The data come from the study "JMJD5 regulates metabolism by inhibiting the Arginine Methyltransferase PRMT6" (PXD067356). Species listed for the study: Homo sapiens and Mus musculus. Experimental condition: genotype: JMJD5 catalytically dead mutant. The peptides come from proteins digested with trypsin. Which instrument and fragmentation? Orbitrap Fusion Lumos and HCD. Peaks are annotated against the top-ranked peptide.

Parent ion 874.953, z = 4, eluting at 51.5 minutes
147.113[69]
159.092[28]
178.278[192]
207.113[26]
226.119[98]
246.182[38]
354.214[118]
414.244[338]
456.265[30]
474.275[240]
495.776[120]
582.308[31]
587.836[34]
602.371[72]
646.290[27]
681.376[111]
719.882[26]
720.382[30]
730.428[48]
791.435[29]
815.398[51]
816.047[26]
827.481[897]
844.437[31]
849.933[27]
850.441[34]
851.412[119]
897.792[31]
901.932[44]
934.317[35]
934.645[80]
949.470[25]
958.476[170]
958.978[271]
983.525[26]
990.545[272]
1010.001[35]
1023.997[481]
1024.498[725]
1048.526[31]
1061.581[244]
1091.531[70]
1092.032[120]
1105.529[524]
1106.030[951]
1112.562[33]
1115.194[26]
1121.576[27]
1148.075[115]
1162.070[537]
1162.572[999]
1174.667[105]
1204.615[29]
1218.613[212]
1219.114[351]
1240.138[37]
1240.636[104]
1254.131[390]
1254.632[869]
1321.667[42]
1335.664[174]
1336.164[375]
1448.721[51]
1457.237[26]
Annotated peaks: 147.113 = y1 +K | 246.182 = y2 +V | 474.275 = y4 +PM | 602.371 = y5 +K | 730.428 = y6 +Q | 827.481 = y7 +P | 414.244 = y7++ | 990.545 = y8 +Y | 495.776 = y8++ | 1061.581 = y9 +A | 1174.667 = y10 +L | 587.836 = y10++ | 791.435 = y13++ +MYL | 851.412 = b15++ | 901.932 = b16++ +T | 958.476 = b17++ +L | 1023.997 = b18++ +M | 1105.529 = b19++ +Y | 1162.070 = b20++ +L | 1218.613 = b21++ +L | 1254.131 = b22++ +A | 1335.664 = b23++ +Y | 456.265 = y4-H2O | 949.470 = b17-H2O++ | 226.119 = int. PQ | 354.214 = int. PQK | 582.308 = int. PQKPM | 681.376 = int. PQKPMV | 958.978 = b17++ isotope | 1024.498 = b18++ isotope | 1106.030 = b19++ isotope | 1162.572 = b20++ isotope | 1219.114 = b21++ isotope | 1254.632 = b22++ isotope | 1336.164 = b23++ isotope
Best hit: (-17.03)-QAMGTIGYNQRNRIDTLMYLLAYPQKPMVK
Probability correct: 0.90
Chemical formula: C156H250N42O43S3
Monoisotopic mass: 3495.7829 Da
Matched intensity: 88%
Bond coverage: 14 of 29
Residues the ladder does not order: Q1-D15, P27-M28